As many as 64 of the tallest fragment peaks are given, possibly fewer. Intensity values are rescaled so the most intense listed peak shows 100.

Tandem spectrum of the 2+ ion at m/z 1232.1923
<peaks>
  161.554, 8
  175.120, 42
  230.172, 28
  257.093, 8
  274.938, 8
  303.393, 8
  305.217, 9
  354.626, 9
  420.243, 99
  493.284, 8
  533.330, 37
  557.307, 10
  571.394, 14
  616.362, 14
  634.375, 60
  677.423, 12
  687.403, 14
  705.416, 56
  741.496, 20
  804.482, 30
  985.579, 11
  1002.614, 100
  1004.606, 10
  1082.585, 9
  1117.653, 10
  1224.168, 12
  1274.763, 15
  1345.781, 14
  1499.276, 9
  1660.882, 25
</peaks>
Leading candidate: [+304.2071]-DLTAVSNNAGVDNFGLGLLLR [good]
Modified residues: a TMTpro tag on the N-terminus
Monoisotopic mass: 2462.3454 Da
Mass error: +10.0 ppm
Matched intensity: 75%
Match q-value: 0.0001
Organism: Mus musculus
Measured neutral mass: 2462.370 Da
Residues whose order the peaks leave open: S6-V11, N13-F14, G15-L16, G17-L20
Annotated peaks:
mz,ion
175.120,y1
305.217,tag ion
420.243,b1
533.330,b2
571.394,y5
616.362,b3-H2O
634.375,b3
677.423,a4
687.403,b4-H2O
705.416,b4
741.496,y7
804.482,b5
985.579,y9-NH3
1002.614,y9
1117.653,y10

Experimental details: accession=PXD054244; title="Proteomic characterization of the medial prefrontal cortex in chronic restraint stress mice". Organism of origin: Mus musculus. Experimental condition: material: medial prefrontal cortex. Proteins were subjected to digestion with trypsin. Mass spectrometer used: Orbitrap Fusion Lumos.